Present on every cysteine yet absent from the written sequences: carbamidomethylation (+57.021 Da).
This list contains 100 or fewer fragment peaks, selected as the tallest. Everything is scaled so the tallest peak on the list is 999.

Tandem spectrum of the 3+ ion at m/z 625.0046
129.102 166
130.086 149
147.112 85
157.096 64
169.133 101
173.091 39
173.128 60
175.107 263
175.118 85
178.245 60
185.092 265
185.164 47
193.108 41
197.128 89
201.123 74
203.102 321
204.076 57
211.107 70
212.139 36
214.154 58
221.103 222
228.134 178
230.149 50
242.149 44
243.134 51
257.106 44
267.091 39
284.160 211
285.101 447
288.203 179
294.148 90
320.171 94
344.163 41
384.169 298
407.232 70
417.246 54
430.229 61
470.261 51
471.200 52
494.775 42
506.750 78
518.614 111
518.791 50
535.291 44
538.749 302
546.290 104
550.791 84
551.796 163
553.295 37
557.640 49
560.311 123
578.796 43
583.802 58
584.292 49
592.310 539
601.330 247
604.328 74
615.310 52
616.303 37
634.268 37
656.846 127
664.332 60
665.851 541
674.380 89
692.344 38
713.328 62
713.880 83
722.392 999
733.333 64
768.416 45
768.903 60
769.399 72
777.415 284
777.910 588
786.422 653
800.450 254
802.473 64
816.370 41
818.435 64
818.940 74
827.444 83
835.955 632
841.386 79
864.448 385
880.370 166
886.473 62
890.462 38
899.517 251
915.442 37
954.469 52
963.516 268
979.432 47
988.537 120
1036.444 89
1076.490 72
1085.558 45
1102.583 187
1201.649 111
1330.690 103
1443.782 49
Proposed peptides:
  TTVQIEVNGEKKEELR (confidence 99%)
PTMs: none
Elemental formula: C79H137N23O29
Intensity explained: 53%
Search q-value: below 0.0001
Neutral mass: 1871.992 Da
Annotated peaks: 173.128 is int(TV-CO); 175.107 is a2; 175.118 is y1; 185.092 is b2-H2O; 201.123 is int(TV); 203.102 is b2; 214.154 is int(QI-CO); 228.134 is int(VQ); 242.149 is int(QI); 243.134 is int(IE); 284.160 is b3-H2O; 288.203 is y2; 417.246 is y3; 430.229 is b4; 470.261 is int(VQIE); 494.775 is y8^2; 546.290 is y4; 551.796 is y9^2; 557.640 is y14^3; 601.330 is y10^2; 656.846 is y11-H2O^2; 665.851 is y11^2; 674.380 is y5; 713.880 is y12-NH3^2; 722.392 is y12^2; 777.415 is y13-H2O^2; 777.910 is y13-NH3^2; 786.422 is y13^2; 802.473 is y6; 827.444 is y14-NH3^2; 835.955 is y14^2; 886.473 is y15^2; 988.537 is y8; 1085.558 is y9-NH3; 1102.583 is y9; 1201.649 is y10; 1330.690 is y11; 1443.782 is y12
Likely also present: M(+15.99)HVSIEQLM(+15.99)K, charge 2, m/z 624.31; its peaks: 147.112 is y1; 285.101 is b2; 294.148 is y2; 384.169 is b3; 407.232 is y3; 471.200 is b4; 535.291 is y4; 664.332 is y5; 713.328 is b6; 841.386 is b7; 864.448 is y7; 954.469 is b8; 963.516 is y8

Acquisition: The sample was sourced from Prevotella intermedia ATCC 25611 = DSM 20706. Experimental condition: strain: ATCC 25611. The proteins were cleaved with trypsin. What were the spectra measured on? Orbitrap Fusion Lumos.